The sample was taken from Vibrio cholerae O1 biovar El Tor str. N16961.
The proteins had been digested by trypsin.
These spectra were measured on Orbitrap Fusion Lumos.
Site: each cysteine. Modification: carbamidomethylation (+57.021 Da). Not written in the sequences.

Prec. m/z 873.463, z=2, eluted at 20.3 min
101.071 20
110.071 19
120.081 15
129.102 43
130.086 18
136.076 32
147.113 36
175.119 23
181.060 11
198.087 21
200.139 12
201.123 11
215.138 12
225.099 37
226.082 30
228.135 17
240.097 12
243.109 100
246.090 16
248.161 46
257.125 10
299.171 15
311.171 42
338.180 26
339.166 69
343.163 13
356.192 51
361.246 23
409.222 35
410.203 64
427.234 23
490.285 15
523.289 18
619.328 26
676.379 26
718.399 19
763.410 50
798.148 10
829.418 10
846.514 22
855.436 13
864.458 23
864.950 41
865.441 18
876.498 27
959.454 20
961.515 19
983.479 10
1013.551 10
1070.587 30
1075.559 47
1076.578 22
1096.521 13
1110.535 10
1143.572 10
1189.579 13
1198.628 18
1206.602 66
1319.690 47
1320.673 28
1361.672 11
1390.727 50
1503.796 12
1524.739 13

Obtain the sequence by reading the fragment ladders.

The precursor ion at m/z 873.463 carries charge 2+, so its neutral mass is 1744.911 Da.

y series read C-terminus first; origin at water plus a proton (19.018):
y1 147.113: +128.095 = K
y2 248.161: +101.048 = T
y3 361.246: +113.085 = L/I
y4 490.285: +129.039 = E
y5 619.328: +129.043 = E
y6 718.399: +99.071 = V
y8 961.515: +243.116 = a gap (could be D + K, or G + W, or R + S, in either order)
y9 1075.559: +114.044 = N
y10 1206.602: +131.043 = M
y11 1319.690: +113.088 = L/I
y12 1390.727: +71.037 = A
y13 1503.796: +113.069 = L/I
What remains between the final y ion and the whole peptide (MH+)? 242.12 = a gap (could be E + L/I, or K + N, in either order)

b ions in order from the N-terminus, measured from a proton (1.007):
b2 243.109: +242.102 = a gap (could be N + Q, in either order)
b3 356.192: +113.083 = L/I
b4 427.234: +71.042 = A

Combined: [gap 242.102]LALMN[gap 243.116]VEELTK. These steps give only the mass of each gap. L is written for L/I.

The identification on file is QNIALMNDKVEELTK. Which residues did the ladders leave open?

242.102 Da is QN, whose residues add up to 242.102.
243.116 Da is DK, whose residues add up to 243.122.
Whole peptide: calculated 1744.903 Da, measured 1744.911.

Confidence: 0.90
Ion assignments:
* 101.07 = a1
* 129.10 = y1-H2O
* 130.09 = y1-NH3
* 147.11 = y1
* 200.14 = int NI-CO
* 215.14 = int LT
* 225.10 = b2-H2O
* 226.08 = b2-NH3
* 228.14 = int NI
* 243.11 = b2
* 246.09 = int MN
* 248.16 = y2
* 299.17 = int NIA
* 338.18 = b3-H2O
* 339.17 = b3-NH3
* 356.19 = b3
* 361.25 = y3
* 409.22 = b4-H2O
* 410.20 = b4-NH3
* 427.23 = b4
* 490.29 = y4
* 523.29 = b5-NH3
* 619.33 = y5
* 718.40 = y6
* 864.46 = p-H2O^2
* 864.95 = p-NH3^2
* 961.52 = y8
* 1075.56 = y9
* 1189.58 = y10-NH3
* 1206.60 = y10
* 1319.69 = y11
* 1390.73 = y12
* 1503.80 = y13
Probably mixed in: APNEKDGGDLVYYQGHISPGIYAR/3 at m/z 874.10, with y1 175.12, y6 676.38, y7 763.41, y8 876.50, y9 1013.55, b11 1096.52, y11 1198.63